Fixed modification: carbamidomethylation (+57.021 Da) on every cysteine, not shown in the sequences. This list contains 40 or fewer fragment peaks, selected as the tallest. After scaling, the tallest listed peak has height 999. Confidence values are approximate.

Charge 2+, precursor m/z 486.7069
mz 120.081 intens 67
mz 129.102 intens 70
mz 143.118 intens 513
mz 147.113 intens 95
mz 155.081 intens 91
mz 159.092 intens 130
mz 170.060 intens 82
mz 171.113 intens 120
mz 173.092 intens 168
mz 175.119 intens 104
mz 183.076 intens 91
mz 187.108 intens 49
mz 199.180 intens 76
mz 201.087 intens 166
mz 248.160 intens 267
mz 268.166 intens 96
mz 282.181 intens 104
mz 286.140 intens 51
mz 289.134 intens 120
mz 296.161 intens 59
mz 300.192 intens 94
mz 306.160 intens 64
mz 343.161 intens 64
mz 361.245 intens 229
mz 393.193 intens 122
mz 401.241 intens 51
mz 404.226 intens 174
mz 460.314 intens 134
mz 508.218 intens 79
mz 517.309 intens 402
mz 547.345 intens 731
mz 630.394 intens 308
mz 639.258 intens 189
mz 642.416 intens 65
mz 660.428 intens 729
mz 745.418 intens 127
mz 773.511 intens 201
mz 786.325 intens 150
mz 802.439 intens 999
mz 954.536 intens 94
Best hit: WFMDSMR
P(correct): 90%
Modified residues: none | Elemental formula: C43H61N11O11S2 | Calculated monoisotopic mass: 971.3993 Da | Protein match: Enoyl-CoA delta isomerase 1, mitochondrial (g.27778, A0A1B6EQM4) | Location: 168-174 | Precursor neutral mass: 971.399 Da | Residues whose order the peaks leave open: none
Identified fragments:
mz 120.081 intens 67 "immonium F"
mz 129.102 intens 70 "n/a"
mz 143.118 intens 513 "n/a"
mz 147.113 intens 95 "n/a"
mz 155.081 intens 91 "n/a"
mz 159.092 intens 130 "immonium W"
mz 170.060 intens 82 "n/a"
mz 171.113 intens 120 "n/a"
mz 173.092 intens 168 "n/a"
mz 175.119 intens 104 "y1"
mz 183.076 intens 91 "n/a"
mz 187.108 intens 49 "n/a"
mz 199.180 intens 76 "n/a"
mz 201.087 intens 166 "n/a"
mz 248.160 intens 267 "n/a"
mz 268.166 intens 96 "n/a"
mz 282.181 intens 104 "n/a"
mz 286.140 intens 51 "n/a"
mz 289.134 intens 120 "y2-NH3"
mz 296.161 intens 59 "n/a"
mz 300.192 intens 94 "n/a"
mz 306.160 intens 64 "y2"
mz 343.161 intens 64 "n/a"
mz 361.245 intens 229 "n/a"
mz 393.193 intens 122 "y3"
mz 401.241 intens 51 "n/a"
mz 404.226 intens 174 "n/a"
mz 460.314 intens 134 "n/a"
mz 508.218 intens 79 "y4"
mz 517.309 intens 402 "n/a"
mz 547.345 intens 731 "n/a"
mz 630.394 intens 308 "n/a"
mz 639.258 intens 189 "y5"
mz 642.416 intens 65 "n/a"
mz 660.428 intens 729 "n/a"
mz 745.418 intens 127 "n/a"
mz 773.511 intens 201 "n/a"
mz 786.325 intens 150 "y6"
mz 802.439 intens 999 "n/a"
mz 954.536 intens 94 "n/a"
Further peaks fit a co-eluting peptide: EAILSVLTK [z=2] - y1 147.113, b2 201.087, y2 248.160, y3 361.245, y4 460.314, y5 547.345, y6 660.428, y7 773.511

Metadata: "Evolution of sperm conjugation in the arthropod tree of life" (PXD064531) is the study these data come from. Recorded for this sample: organism: Cuerna striata; material: spermatostyles (pooled from several males); extract: SDS-PAGE gel slice, in-gel tryptic digest; fraction: gel slice 4. Cleaved with trypsin. Which instrument? Orbitrap Fusion Lumos.